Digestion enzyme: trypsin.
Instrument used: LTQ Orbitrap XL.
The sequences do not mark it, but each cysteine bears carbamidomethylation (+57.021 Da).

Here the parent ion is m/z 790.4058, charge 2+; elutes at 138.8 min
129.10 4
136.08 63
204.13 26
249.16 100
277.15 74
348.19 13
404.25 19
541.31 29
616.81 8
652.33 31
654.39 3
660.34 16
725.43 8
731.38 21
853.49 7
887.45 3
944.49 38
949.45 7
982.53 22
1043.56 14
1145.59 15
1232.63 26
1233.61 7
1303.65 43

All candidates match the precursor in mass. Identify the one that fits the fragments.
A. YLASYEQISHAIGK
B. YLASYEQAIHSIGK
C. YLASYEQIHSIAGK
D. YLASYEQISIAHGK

Answer: B
Count of matched b and y ions: 11 for A, 14 for B, 11 for C and 11 for D.

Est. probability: 99%
Marked peaks:
  204.13 y2
  404.25 y4
  541.31 y5
  654.39 y6
  725.43 y7
  853.49 y8
  982.53 y9
  1145.59 y10
  1232.63 y11
  616.81 y11^2+
  1303.65 y12
  652.33 y12^2+
  277.15 b2
  348.19 b3
  129.10 y1-H2O
  249.16 a2
  136.08 immonium Y